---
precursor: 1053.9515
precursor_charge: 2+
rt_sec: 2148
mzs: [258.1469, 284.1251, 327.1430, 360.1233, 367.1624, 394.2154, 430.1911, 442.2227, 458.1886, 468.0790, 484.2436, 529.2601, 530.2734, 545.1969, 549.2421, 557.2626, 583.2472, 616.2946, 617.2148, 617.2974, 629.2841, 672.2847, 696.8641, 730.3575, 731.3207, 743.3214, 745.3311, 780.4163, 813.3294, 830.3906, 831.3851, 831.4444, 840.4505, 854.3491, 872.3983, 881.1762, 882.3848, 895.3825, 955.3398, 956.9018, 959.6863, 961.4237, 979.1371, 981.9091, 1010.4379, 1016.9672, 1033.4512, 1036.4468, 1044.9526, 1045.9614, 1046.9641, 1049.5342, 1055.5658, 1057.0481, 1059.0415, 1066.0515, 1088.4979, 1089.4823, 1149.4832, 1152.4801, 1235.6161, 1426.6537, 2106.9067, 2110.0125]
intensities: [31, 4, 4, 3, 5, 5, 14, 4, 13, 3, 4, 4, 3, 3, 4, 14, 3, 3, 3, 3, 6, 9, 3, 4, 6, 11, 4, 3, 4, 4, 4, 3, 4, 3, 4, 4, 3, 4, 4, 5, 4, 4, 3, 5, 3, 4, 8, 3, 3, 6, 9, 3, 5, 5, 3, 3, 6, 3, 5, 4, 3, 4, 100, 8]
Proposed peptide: ADDGVVDAEFEEVDDN[Deamidated]KPAA
Match confidence: 60%
Not ruled out: nothing close
Neutral mass: 2105.888 Da
Fragment matches:
m/z 258.1469: y3
m/z 430.1911: a5
m/z 458.1886: b5
m/z 484.2436: y5-NH3
m/z 529.2601: a6
m/z 557.2626: b6
m/z 616.2946: y6
m/z 672.2847: b7
m/z 731.3207: y7
m/z 743.3214: b8
m/z 830.3906: y8
m/z 854.3491: b9-H2O
m/z 1044.9526: precursor-H2O 2+
m/z 2106.9067: precursor

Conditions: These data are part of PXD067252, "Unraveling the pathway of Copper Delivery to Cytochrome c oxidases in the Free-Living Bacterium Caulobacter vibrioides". The sample comes from Caulobacter vibrioides NA1000. Sample details: strain: NA1000; material: whole cells. Digestion enzyme: trypsin. Instrument for these spectra: timsTOF Pro.